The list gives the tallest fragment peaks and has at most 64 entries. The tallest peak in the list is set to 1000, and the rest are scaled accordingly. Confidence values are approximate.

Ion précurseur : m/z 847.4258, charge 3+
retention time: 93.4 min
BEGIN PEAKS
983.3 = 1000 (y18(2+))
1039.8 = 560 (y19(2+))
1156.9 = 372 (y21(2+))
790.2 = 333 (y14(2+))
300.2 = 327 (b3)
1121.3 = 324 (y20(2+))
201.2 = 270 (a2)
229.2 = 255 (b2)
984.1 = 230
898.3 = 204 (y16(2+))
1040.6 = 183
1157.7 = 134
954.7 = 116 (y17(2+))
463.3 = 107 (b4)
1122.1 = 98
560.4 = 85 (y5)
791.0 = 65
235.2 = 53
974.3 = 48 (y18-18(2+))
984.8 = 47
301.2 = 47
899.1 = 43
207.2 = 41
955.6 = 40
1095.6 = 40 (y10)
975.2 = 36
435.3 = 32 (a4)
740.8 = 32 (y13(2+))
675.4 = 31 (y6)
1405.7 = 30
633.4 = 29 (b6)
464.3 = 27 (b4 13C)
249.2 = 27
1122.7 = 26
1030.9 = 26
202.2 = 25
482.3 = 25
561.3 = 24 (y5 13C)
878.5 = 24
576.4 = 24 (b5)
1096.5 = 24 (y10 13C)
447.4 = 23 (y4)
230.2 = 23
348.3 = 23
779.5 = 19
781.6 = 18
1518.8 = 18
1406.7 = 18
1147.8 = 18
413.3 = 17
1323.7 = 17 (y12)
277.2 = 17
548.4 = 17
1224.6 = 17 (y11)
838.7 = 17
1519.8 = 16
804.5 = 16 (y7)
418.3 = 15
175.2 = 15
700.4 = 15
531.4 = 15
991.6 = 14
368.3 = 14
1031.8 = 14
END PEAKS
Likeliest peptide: DIAYLGITDVRVEGSFEDLTGNR [99%]
PTMs: none
Monoisotopic mass: 2539.2554 Da
Precursor error: +0.0 ppm
Intensity explained: 74%
Backbone bonds with an ion: 15 of 22
Measured neutral mass: 2539.256 Da

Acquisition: The sample: material: plasma extracellular vesicles. The protease here was trypsin. Peptides were fragmented with HCD and the spectra were recorded on Orbitrap Fusion Lumos. Low-resolution MS/MS; allow 0.5 m/z on fragment masses.